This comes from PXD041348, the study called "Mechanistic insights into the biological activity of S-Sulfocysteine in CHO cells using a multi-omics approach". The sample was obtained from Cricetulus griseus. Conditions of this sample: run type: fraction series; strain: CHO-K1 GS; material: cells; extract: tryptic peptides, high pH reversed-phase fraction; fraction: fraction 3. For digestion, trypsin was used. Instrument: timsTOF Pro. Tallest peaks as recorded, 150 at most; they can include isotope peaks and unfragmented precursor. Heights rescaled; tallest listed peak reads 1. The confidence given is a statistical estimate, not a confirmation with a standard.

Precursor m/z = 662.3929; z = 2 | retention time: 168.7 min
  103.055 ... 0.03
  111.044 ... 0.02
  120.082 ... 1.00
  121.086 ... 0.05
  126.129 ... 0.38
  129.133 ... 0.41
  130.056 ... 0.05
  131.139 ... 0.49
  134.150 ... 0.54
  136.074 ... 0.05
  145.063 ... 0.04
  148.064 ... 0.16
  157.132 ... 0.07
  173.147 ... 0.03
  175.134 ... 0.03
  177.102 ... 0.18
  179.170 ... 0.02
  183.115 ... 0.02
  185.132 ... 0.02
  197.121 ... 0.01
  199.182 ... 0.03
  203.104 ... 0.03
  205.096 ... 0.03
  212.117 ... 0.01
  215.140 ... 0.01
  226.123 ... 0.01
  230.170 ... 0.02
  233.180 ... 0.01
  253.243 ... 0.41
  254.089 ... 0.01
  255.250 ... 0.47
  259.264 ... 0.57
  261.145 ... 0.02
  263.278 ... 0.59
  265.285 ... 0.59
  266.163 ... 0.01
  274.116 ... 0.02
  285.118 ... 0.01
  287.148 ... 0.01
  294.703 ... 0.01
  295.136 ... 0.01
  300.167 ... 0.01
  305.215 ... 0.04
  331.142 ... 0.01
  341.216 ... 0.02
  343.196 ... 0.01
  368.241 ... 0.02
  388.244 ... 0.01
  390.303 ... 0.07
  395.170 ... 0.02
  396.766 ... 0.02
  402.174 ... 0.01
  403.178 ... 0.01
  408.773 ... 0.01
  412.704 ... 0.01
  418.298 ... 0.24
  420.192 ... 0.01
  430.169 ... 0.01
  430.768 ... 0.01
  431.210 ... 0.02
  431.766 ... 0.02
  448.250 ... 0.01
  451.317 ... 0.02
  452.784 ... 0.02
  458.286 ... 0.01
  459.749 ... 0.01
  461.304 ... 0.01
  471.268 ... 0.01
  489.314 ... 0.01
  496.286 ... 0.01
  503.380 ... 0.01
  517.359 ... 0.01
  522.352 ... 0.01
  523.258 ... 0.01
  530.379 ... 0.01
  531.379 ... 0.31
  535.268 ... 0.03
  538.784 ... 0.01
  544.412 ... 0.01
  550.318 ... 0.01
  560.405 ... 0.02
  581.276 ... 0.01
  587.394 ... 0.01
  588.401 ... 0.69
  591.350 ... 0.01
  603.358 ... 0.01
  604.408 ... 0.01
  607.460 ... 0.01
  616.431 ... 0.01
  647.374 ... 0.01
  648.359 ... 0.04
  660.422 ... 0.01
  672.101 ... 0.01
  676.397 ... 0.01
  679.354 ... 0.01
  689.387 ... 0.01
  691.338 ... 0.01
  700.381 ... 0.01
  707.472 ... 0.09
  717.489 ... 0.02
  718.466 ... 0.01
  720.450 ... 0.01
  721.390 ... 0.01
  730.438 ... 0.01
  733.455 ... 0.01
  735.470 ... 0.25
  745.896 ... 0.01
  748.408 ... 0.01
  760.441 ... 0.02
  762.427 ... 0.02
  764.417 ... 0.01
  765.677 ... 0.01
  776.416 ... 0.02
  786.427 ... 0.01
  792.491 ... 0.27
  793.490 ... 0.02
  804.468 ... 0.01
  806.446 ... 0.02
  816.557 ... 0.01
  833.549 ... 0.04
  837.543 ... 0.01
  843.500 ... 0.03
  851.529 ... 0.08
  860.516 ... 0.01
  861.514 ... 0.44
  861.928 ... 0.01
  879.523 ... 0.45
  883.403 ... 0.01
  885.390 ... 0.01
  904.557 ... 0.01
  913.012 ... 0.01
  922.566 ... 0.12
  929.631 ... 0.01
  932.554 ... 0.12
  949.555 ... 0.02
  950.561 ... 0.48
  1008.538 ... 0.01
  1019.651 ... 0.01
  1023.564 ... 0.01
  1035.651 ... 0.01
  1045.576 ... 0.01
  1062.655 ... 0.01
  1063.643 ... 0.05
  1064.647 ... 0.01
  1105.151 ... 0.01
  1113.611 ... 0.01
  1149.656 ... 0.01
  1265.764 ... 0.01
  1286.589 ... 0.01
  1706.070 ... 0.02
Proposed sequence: [+304.2071]-IIGFGSALLE
Confidence: very high
Formula: C56[13C]7H103N11[15N]2O17
Error: -4.4 ppm
Explained intensity: 61%
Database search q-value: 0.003
Precursor neutral mass: 1322.771 Da
Order not fixed by the main ion series: L9-E10
Fragment ions: {"261.145": "y2", "418.298": "b1", "531.379": "b2", "588.401": "b3", "735.470": "b4", "792.491": "b5", "879.523": "b6", "950.561": "b7", "1063.643": "b8", "861.514": "b6-H2O", "932.554": "b7-H2O", "390.303": "a1", "560.405": "a3", "707.472": "a4", "851.529": "a6", "922.566": "a7", "1035.651": "a8", "177.102": "internal GF-CO", "205.096": "internal GF", "120.082": "immonium F", "305.215": "cleaved tag", "126.129": "tag reporter", "129.133": "tag reporter", "131.139": "tag reporter", "134.150": "tag reporter", "121.086": "immonium F M+1", "793.490": "b5 M+1", "1064.647": "b8 M+1"}